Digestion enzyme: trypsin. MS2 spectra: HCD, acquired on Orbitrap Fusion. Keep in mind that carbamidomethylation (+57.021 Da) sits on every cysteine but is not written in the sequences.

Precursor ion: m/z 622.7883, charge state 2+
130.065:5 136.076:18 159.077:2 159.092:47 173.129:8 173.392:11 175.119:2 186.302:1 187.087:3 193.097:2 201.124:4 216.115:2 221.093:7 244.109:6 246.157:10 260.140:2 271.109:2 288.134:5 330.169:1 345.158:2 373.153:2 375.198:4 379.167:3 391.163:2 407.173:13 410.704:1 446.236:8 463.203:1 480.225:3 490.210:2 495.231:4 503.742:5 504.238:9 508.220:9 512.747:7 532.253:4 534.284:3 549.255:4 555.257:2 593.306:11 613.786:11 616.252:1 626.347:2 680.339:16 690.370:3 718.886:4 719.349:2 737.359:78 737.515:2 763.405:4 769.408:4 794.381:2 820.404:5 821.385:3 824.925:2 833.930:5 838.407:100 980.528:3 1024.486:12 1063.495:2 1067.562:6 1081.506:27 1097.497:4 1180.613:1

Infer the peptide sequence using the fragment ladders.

The neutral mass is 1243.562 Da for the 2+ precursor at m/z 622.7883.

Reading from the C-terminal end, the y series starts at water plus a proton (19.018):
y1 175.119: +156.101 = R
y2 246.157: +71.038 = A
y3 375.198: +129.041 = E
y4 446.236: +71.038 = A
y5 593.306: +147.070 = F
y6 680.339: +87.033 = S
y7 737.359: +57.020 = G
y8 838.407: +101.048 = T
y9 1024.486: +186.079 = W
y10 1081.506: +57.020 = G
Beyond the last y ion, up to the whole peptide (MH+): 163.06 = Y

For the b series, read from the N-terminus and start from a proton (1.007):
b2 221.093: +220.086 = possibly G + Y
b3 407.173: +186.080 = W
b4 508.220: +101.047 = T

The peptide in the match is YGWTGSFAEAR, at 1243.562 Da by calculation.

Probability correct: 99%
Peak identities: 136.08 (Y immonium), 159.08 (int(TG)), 159.09 (W immonium), 175.12 (y1), 193.10 (a2), 216.12 (int(GW-CO)), 221.09 (b2), 244.11 (int(GW)), 246.16 (y2), 260.14 (int(WT-CO)), 288.13 (int(WT)), 345.16 (int(GWT)), 375.20 (y3), 407.17 (b3), 410.70 (y8-H2O++), 446.24 (y4), 480.23 (a4), 490.21 (b4-H2O), 503.74 (y9-H2O++), 504.24 (y9-NH3++), 508.22 (b4), 512.75 (y9++), 532.25 (y10-H2O++), 593.31 (y5), 613.79 (p-H2O++), 680.34 (y6), 719.35 (y7-H2O), 737.36 (y7), 820.40 (y8-H2O), 821.39 (y8-NH3), 838.41 (y8), 1024.49 (y9), 1063.50 (y10-H2O), 1081.51 (y10)